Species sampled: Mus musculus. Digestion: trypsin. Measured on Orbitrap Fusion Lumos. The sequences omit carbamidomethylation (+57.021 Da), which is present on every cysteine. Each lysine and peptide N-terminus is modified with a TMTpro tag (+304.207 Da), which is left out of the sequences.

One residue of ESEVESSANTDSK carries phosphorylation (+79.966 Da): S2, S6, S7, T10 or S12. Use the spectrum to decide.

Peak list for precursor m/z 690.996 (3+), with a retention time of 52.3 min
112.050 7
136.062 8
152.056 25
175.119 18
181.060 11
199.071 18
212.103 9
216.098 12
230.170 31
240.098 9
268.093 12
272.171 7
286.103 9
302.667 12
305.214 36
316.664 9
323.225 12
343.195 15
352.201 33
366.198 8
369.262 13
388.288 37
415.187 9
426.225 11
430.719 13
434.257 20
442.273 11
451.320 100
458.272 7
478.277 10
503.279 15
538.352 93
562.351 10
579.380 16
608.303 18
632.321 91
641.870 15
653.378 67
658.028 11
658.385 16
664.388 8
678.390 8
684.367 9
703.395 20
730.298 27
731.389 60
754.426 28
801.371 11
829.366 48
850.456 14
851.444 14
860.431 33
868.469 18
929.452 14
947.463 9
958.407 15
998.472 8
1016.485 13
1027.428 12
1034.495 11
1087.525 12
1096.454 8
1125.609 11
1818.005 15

The site that agrees with b3 at 730.298, b4 at 829.366 and b5 at 958.407 is S2 and not S6. Ion evidence (b3 at 730.298, b4 at 829.366 and b5 at 958.407) fits S2, not S7. The evidence from b3 at 730.298, y4 at 754.426 and b4 at 829.366 fits S2 and not T10. The modified site is S2, giving ES(ph)EVESSANTDSK.

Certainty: confident
Peak identities:
- 451.320: y1
- 538.352: y2
- 632.321: b3-H3PO4
- 653.378: y3
- 731.389: b4-H3PO4
- 829.366: b4
- 305.214: intact tag
- 860.431: b5-H3PO4
- 754.426: y4
- 730.298: b3
- 434.257: b1
- 868.469: y5
- 958.407: b5
- 503.279: b2-H3PO4
- 850.456: y5-H2O
- 851.444: y5-NH3
- 216.098: internal NT
- 1027.428: b6-H2O
- 426.225: y5-NH3++
- 801.371: a4
- 1034.495: b7-H3PO4
- 947.463: b6-H3PO4